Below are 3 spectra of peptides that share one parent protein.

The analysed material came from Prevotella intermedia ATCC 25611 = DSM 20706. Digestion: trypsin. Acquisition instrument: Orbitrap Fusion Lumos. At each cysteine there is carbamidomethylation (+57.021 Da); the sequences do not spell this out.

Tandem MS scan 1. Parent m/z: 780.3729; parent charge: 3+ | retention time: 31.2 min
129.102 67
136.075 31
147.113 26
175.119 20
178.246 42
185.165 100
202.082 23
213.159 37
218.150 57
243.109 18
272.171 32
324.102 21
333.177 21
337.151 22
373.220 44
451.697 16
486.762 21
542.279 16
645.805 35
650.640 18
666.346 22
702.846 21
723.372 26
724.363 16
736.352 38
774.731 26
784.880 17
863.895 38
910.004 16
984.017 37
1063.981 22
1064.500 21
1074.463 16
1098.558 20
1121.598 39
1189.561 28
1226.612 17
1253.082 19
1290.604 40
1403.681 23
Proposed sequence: LVGTNQCYITSQNHGYAVDAK
Assignment confidence: almost certain, 99%
Lower-ranked matches: n/a
Annotated peaks: 147.113 [y1] | 218.150 [y2] | 333.177 [y3] | 666.346 [y6] | 723.372 [y7] | 1189.561 [y11] | 1290.604 [y12] | 645.805 [y12^2] | 1403.681 [y13] | 863.895 [y15^2] | 1063.981 [y19^2] | 213.159 [b2] | 129.102 [y1-18] | 185.165 [a2] | 243.109 [int NQ] | 324.102 [int CY] | 136.075 [Imm-Y]

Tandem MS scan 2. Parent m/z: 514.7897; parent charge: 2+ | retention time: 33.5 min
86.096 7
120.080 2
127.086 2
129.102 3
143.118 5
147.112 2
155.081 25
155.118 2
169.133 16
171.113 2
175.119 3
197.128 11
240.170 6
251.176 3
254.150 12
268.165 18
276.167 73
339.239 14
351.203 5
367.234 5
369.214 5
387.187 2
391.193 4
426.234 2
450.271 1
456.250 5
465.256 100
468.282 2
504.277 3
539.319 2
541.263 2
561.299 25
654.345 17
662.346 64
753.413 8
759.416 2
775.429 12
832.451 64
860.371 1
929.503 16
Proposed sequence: VPGITGIDTR
Assignment confidence: almost certain, 99%
Lower-ranked matches: n/a
Annotated peaks: 175.119 [y1] | 276.167 [y2] | 391.193 [y3] | 504.277 [y4] | 561.299 [y5] | 662.346 [y6] | 775.429 [y7] | 832.451 [y8] | 929.503 [y9] | 465.256 [y9^2] | 197.128 [b2] | 254.150 [b3] | 367.234 [b4] | 468.282 [b5] | 753.413 [b8] | 456.250 [y9-18^2] | 450.271 [b5-18] | 169.133 [a2] | 339.239 [a4] | 127.086 [int PG-28] | 143.118 [int GI-28] | 155.081 [int PG] | 171.113 [int GI] | 268.165 [int PGI] | 369.214 [int PGIT] | 387.187 [int TGID] | 426.234 [int PGITG] | 539.319 [int PGITGI] | 86.096 [Imm-L/I]

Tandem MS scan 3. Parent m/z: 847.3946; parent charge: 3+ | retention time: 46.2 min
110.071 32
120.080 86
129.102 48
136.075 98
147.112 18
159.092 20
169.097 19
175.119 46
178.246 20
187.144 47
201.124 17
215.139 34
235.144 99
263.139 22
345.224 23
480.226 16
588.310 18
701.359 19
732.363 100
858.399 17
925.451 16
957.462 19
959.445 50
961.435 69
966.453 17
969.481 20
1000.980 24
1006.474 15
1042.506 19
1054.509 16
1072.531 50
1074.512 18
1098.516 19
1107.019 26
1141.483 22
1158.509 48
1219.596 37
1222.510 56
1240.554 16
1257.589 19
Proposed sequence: TLGKDWEELFVNM[Oxidation]NDGSNEGIR
Assignment confidence: almost certain, 99%
Lower-ranked matches: n/a
Annotated peaks: 175.119 [y1] | 345.224 [y3] | 588.310 [y5] | 732.363 [y7] | 961.435 [y9] | 1222.510 [y11] | 215.139 [b2] | 701.359 [b6] | 959.445 [b8] | 480.226 [b8^2] | 1072.531 [b9] | 1219.596 [b10] | 1158.509 [y11-64] | 187.144 [a2] | 120.080 [Imm-F] | 159.092 [Imm-W]

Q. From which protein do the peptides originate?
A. Carbamoyl phosphate synthase small chain (carA, A0A2D3LLD8).

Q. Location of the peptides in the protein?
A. VPGITGIDTR (115-124), LVGTNQCYITSQNHGYAVDAK (282-302), TLGKDWEELFVNMNDGSNEGIR (303-324).

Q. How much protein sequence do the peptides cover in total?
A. 53 of its 358 residues (15%).